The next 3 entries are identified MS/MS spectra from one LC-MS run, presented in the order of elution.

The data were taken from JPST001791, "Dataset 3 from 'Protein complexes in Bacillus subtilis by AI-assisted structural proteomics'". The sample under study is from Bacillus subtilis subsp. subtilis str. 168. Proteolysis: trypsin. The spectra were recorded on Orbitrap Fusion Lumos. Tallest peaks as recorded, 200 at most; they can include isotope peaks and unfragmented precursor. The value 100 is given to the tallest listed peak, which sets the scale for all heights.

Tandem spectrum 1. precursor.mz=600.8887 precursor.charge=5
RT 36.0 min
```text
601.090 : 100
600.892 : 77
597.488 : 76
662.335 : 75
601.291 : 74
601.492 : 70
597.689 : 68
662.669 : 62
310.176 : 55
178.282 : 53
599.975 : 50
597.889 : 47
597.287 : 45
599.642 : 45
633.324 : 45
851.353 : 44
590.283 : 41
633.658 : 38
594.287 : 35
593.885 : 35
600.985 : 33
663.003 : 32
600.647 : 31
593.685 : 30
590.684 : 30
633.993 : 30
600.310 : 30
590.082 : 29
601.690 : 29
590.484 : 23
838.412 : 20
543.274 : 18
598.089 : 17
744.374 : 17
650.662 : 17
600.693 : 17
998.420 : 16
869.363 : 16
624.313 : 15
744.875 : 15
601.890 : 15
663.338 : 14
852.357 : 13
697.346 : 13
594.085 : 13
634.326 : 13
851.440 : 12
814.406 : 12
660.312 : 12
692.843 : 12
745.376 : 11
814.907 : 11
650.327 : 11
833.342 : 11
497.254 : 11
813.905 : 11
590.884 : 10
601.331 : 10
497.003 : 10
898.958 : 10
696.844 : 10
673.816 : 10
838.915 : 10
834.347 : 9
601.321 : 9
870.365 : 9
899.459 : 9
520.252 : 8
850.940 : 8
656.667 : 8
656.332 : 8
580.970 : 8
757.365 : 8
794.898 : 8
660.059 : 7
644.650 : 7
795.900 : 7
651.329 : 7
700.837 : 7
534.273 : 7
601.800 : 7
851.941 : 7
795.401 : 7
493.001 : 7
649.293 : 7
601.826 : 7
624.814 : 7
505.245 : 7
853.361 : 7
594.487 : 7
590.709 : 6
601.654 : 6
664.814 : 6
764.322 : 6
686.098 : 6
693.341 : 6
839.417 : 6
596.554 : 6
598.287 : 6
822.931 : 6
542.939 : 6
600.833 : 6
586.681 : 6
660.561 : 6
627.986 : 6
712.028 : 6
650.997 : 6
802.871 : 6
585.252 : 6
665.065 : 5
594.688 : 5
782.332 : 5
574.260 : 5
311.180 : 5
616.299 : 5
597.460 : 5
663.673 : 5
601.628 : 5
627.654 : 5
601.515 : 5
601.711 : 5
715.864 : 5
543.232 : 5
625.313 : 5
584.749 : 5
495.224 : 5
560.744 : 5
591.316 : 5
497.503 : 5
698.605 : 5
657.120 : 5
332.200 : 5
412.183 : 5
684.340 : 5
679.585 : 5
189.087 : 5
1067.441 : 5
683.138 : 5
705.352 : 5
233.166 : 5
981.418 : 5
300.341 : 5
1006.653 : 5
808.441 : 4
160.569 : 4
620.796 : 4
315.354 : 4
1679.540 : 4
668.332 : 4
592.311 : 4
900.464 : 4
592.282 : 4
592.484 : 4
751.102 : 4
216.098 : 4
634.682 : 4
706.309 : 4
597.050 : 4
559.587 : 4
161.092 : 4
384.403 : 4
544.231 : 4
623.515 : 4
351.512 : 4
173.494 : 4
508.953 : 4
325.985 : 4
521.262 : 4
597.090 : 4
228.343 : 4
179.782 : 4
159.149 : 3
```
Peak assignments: y2 = 310.176, y2+i = 311.180, int. HIED = 495.224, y12^3 = 505.245, b5-18 = 520.252, y13^3 = 542.939, b10-18^2 = 543.232, precursor-18^5 = 597.287, precursor-17^5 = 597.488, precursor-17^5+i = 597.689, precursor-17^5+2i = 597.889, precursor-17^5+3i = 598.089, precursor^5 = 600.892, precursor^5+i = 601.090, precursor^5+2i = 601.291, precursor^5+3i = 601.492, y10^2 = 624.313, y10^2+i = 624.814, y10^2+2i = 625.313, y16^3 = 633.324, y16^3+i = 633.658, y16^3+2i = 633.993, y16^3+3i = 634.326, b6-18 = 649.293, y17^3 = 662.335, y17^3+i = 662.669, y17^3+2i = 663.003, y17^3+3i = 663.338, y11^2 = 692.843, y11^2+i = 693.341, y12^2 = 757.365, b7-18 = 764.322, b7 = 782.332, y13^2 = 813.905, y13^2+i = 814.406, y13^2+2i = 814.907, b8-18 = 851.353, b8-18+i = 852.357, b8-18+2i = 853.361, b8 = 869.363, b8+i = 870.365, y15^2 = 898.958, y15^2+i = 899.459, b9-18 = 998.420
Potential peptides: {"EASHIEDSFSTGLLEHPHYTRPADYK": 0.90}

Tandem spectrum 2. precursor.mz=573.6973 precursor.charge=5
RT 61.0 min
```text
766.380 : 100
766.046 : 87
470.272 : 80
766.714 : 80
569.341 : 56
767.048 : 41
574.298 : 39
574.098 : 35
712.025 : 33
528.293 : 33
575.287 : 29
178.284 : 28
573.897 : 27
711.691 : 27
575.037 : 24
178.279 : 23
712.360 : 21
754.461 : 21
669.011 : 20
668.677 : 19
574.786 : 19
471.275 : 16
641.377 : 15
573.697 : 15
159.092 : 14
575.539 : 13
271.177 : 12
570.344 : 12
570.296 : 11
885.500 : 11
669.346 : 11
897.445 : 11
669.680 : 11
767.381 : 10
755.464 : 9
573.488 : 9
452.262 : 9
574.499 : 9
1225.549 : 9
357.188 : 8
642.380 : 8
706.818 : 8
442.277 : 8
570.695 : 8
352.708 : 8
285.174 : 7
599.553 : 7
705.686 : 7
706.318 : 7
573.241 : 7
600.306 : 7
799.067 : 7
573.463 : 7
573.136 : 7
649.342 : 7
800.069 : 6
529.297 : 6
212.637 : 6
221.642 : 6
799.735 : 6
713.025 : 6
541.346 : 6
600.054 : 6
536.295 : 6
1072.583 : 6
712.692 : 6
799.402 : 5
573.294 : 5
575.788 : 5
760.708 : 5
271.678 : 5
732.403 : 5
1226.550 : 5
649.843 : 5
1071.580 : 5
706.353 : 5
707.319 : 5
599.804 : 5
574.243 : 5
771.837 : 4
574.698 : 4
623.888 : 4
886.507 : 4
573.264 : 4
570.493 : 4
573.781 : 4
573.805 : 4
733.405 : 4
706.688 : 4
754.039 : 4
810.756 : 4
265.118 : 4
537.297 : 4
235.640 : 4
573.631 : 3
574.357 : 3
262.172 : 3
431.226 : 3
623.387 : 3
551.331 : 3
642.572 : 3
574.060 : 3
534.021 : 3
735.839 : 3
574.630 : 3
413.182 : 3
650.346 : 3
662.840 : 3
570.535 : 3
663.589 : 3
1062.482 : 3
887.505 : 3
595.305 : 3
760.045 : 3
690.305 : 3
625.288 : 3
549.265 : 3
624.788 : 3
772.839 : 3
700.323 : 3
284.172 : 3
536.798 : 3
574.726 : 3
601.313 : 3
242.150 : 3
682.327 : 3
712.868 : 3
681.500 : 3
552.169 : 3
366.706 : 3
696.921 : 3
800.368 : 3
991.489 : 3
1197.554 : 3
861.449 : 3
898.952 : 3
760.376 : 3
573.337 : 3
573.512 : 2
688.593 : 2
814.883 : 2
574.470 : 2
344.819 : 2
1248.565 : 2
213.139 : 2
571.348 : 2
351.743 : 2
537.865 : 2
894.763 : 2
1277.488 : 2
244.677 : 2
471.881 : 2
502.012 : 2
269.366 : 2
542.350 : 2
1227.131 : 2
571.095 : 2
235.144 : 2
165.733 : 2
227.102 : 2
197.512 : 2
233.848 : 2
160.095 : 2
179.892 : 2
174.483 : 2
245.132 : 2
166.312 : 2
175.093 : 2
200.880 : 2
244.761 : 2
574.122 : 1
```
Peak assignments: immonium W = 159.092, immonium W+i = 160.095, int. PE = 227.102, b4^2 = 235.640, int. ML = 245.132, y2 = 284.172, b5^2 = 285.174, b3 = 357.188, b6^2 = 366.706, int. PEW = 413.182, b7^2 = 431.226, a4 = 442.277, b4-18 = 452.262, b4 = 470.272, b4+i = 471.275, y4 = 528.293, y4+i = 529.297, y8^2 = 536.295, y8^2+i = 536.798, a5 = 541.346, a5+i = 542.350, b5-18 = 551.331, b5 = 569.341, precursor-17^5 = 570.296, b5+i = 570.344, precursor-17^5+i = 570.493, precursor-17^5+2i = 570.695, precursor^5 = 573.697, precursor^5+i = 573.897, precursor^5+2i = 574.098, precursor^5+3i = 574.298, y5 = 641.377, y5+i = 642.380, y10^2 = 649.342, y10^2+i = 649.843, y10^2+2i = 650.346, y17^3 = 668.677, y17^3+i = 669.011, y17^3+2i = 669.346, y17^3+3i = 669.680, y18^3 = 711.691, y18^3+i = 712.025, y18^3+2i = 712.360, y18^3+3i = 712.692, b6 = 732.403, b6+i = 733.405, y6 = 754.461, y6+i = 755.464, y19^3 = 766.046, y19^3+i = 766.380, y19^3+2i = 766.714, y19^3+3i = 767.048, y20^3 = 799.067, y20^3+i = 799.402, y20^3+2i = 799.735, y20^3+3i = 800.069, b7 = 861.449, y7 = 885.500, y7+i = 886.507, y7+2i = 887.505, b16^2 = 897.445, y8 = 1071.580, y8+i = 1072.583
Potential peptides: {"ERAIVYENGPHVTTPEWMLLPFHK": 0.99}

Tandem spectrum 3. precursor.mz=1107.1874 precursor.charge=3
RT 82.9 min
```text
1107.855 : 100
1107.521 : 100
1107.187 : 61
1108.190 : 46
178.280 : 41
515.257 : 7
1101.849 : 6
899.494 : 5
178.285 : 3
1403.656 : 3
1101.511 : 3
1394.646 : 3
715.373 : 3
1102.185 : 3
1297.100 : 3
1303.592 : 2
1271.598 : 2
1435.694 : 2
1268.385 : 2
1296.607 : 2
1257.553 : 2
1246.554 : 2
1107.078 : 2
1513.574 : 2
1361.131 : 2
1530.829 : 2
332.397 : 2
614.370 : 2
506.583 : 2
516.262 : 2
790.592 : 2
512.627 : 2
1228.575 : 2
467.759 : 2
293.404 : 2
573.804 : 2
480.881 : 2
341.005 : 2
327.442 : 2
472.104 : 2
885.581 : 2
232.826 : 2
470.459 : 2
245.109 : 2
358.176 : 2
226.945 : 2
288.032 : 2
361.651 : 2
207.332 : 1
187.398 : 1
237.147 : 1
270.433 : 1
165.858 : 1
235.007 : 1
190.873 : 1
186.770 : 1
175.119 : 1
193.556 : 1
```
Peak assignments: y1 = 175.119, b3 = 358.176, y4 = 515.257, y4+i = 516.262, y10-18^2 = 573.804, y6 = 715.373, y8 = 899.494, precursor-17^3 = 1101.511, precursor-17^3+i = 1101.849, precursor-17^3+2i = 1102.185, precursor^3 = 1107.187, precursor^3+i = 1107.521, precursor^3+2i = 1107.855, precursor^3+3i = 1108.190, b20^2 = 1246.554, b10 = 1257.553, y21^2 = 1296.607, y21^2+i = 1297.100, b23-17^2 = 1394.646
Potential peptides: {"[-17.0265]-QFVELQHDYNSYFC[+71.0371]IVDQHAITVPQDR": 0.90}